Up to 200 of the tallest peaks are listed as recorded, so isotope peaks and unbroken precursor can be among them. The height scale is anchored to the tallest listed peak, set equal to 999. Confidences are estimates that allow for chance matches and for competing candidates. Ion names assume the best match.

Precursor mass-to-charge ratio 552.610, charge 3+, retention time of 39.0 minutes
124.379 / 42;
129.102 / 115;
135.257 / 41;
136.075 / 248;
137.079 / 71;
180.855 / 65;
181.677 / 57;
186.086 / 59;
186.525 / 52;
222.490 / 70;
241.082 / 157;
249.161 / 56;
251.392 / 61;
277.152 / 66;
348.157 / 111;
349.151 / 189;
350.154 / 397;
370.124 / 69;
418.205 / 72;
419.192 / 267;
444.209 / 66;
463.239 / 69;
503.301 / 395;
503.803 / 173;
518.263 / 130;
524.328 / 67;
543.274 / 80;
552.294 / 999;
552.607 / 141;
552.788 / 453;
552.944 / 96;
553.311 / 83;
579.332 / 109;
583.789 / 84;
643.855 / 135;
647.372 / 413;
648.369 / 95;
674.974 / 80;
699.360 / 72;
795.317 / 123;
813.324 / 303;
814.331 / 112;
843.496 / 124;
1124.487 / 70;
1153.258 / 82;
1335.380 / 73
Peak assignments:
- y_1-18, 129.102
- b_2, 241.082
- b_3, 370.124
- int. EEGK, 444.209
- precursor^3, 552.607
- precursor^3 iso1, 552.944
- y_11^2, 579.332
- y_12^2, 643.855
- y_6, 647.372
- y_13-18^2, 699.360
- b_7-18, 795.317
- b_7, 813.324
- b_7 iso1, 814.331
- y_8, 843.496
- b_10, 1124.487
Call: (pyro)-QEEEGKEPVDASVKK
Certainty: strong
Lower-ranked matches: none close
Molecular formula: C70H114N18O28
Theoretical neutral mass: 1654.8050 Da
Share of listed intensity explained: 31%
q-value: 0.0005
Measured neutral mass: 1654.808 Da
Residues the ladder does not order: Q1-E2, G5-E7, P8-V9, A11-K15

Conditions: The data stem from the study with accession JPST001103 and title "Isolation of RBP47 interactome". The sample was obtained from Arabidopsis thaliana. Sample conditions: material: leaf; extract: anti-GFP immunoprecipitate, on-bead tryptic digest. Digestion of the proteins employed trypsin. The mass spectrometer was LTQ Orbitrap.